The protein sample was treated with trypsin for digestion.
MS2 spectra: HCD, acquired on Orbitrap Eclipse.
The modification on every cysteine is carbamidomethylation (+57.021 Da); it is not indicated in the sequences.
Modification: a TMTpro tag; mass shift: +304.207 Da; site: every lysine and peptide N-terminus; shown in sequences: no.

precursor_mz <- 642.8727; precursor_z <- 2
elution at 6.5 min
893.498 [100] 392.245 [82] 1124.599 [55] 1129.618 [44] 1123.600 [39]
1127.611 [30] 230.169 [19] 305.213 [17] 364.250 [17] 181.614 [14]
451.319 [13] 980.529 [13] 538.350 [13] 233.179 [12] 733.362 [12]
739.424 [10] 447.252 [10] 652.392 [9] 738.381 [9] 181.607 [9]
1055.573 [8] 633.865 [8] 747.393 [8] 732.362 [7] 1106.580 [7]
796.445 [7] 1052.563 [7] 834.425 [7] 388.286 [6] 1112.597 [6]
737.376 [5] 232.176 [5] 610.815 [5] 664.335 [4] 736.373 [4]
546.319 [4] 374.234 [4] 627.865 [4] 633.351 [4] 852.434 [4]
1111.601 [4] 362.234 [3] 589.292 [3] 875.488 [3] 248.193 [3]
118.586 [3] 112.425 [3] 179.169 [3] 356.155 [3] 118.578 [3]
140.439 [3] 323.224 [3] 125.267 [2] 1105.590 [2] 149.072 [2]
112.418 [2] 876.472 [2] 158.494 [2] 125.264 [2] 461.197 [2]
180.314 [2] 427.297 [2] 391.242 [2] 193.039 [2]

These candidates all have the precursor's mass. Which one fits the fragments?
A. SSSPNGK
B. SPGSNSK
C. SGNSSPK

B, i.e. SPGSNSK.

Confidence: 99%
Ion assignments:
451.319 → y1+
538.350 → y2+
652.392 → y3+
739.424 → y4+
796.445 → y5+
893.498 → y6+
447.252 → y6++
392.245 → b1+
546.319 → b3+
633.351 → b4+
747.393 → b5+
834.425 → b6+
875.488 → y6-H2O+
876.472 → y6-NH3+
364.250 → a1+
633.865 → precursor-H2O++
356.155 → PGSN internal
305.213 → cleaved tag